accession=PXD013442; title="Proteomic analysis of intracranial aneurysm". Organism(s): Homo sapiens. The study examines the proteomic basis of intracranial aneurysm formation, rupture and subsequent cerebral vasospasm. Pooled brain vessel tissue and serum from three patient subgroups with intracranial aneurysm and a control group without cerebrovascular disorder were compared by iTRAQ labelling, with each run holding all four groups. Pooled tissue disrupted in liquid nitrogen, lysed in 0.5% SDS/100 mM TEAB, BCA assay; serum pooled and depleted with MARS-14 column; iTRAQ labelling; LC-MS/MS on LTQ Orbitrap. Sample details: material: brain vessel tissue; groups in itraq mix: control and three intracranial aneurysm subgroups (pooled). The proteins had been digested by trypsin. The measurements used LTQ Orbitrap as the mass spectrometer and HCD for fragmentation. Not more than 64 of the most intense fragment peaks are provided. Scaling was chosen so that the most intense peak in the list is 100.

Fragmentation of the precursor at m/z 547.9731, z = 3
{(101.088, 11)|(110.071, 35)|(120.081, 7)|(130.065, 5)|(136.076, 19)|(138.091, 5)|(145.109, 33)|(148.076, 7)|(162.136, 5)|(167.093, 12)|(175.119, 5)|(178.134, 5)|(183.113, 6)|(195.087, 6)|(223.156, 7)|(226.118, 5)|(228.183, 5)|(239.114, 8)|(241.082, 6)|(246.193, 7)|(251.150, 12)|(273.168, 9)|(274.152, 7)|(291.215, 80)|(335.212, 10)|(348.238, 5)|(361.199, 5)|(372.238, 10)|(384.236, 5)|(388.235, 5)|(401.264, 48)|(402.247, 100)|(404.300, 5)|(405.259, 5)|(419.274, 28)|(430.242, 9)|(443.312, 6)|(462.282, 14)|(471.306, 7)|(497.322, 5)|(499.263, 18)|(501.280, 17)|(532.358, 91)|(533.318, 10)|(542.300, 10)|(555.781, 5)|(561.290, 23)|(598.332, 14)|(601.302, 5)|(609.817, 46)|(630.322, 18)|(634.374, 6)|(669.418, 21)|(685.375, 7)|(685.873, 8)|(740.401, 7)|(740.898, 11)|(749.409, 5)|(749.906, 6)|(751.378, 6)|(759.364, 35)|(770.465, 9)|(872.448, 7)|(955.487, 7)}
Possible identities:
#1 (itraq4)-QVEEELTHLQK(itraq4) | confident
Modified residues: an iTRAQ 4-plex tag on the N-terminus and an iTRAQ 4-plex tag on K11
Calculated mass: 1640.8977 Da
Explained intensity: 64%
Backbone bonds with an ion: 10 of 10
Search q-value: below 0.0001
Species: Homo sapiens
Neutral mass: 1640.897 Da
Stretches of unproven order: none
Assignments: imm H (110.07), whole tag (145.11), int. HL-CO (223.16), int. TH (239.11), int. HL (251.15), b1 (273.17), y1 (291.22), y4++ (335.21), b2 (372.24), y2-H2O (401.26), y2-NH3 (402.25), y2 (419.27), b3 (501.28), y3 (532.36), precursor-NH3+++ (542.30), b8++ (555.78), b4 (630.32), y4 (669.42), y10++ (685.38), y10++ isotope (685.87), b5 (759.36), y5 (770.47), b6 (872.45), b7-H2O (955.49)